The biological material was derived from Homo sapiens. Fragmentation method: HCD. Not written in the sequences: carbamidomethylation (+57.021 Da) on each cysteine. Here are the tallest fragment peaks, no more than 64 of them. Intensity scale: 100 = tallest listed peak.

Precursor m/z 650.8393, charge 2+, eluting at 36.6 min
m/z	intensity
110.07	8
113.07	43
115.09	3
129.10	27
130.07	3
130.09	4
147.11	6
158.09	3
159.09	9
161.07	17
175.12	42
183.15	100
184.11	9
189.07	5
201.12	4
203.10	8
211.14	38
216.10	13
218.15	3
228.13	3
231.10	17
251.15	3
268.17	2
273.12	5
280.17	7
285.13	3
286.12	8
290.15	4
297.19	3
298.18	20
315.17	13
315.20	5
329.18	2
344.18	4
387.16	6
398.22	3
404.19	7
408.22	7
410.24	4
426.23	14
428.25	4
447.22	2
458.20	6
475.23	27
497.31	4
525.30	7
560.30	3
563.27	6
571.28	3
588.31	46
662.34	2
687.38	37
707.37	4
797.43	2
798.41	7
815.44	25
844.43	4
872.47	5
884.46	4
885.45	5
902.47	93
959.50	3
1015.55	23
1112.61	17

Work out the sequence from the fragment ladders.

The neutral mass is 1299.664 Da for the 2+ precursor at m/z 650.8393.

Take water plus a proton (19.018) as the start and read the y series from the C-terminus:
y1 175.12: +156.10 = R
y2 290.15: +115.03 = D
y3 404.19: +114.04 = N
y4 475.23: +71.04 = A
y5 588.31: +113.08 = L/I
y6 687.38: +99.07 = V
y7 815.44: +128.06 = Q
y8 902.47: +87.03 = S
y9 1015.55: +113.08 = L/I
y10 1112.61: +97.06 = P
How far from the last y ion to MH+? 188.06 = perhaps G + M, or S + T (order unknown)

The b ladder begins at 1.007 (a proton) and is read from the N-terminus:
b2 189.07: +188.06 = perhaps G + M, or S + T (order unknown)
b3 286.12: +97.05 = P

The steps fix [188.06 Da]PLSQVLANDR, where a mass stands for residues that they leave open. L = Leu or Ile.

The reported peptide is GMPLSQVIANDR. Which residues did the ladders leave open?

188.06: GM, 188.062 by calculation
The peptide's calculated mass is 1299.661 Da.

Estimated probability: 99%
Ion assignments: 175.12 y1 +R | 290.15 y2 +D | 404.19 y3 +N | 475.23 y4 +A | 588.31 y5 +I | 687.38 y6 +V | 815.44 y7 +Q | 408.22 y7^2 | 902.47 y8 +S | 1015.55 y9 +L | 1112.61 y10 +P | 189.07 b2 +GM | 286.12 b3 +P | 158.09 y1-17 | 273.12 y2-17 | 387.16 y3-17 | 458.20 y4-17 | 571.28 y5-17 | 797.43 y7-18 | 798.41 y7-17 | 884.46 y8-18 | 885.45 y8-17 | 161.07 a2 | 183.15 internal PL-28 | 201.12 internal LS | 211.14 internal PL | 216.10 internal SQ | 228.13 internal QV | 280.17 internal PLS-18 | 298.18 internal PLS | 315.17 internal SQV | 329.18 internal LSQ | 426.23 internal PLSQ | 428.25 internal LSQV | 525.30 internal PLSQV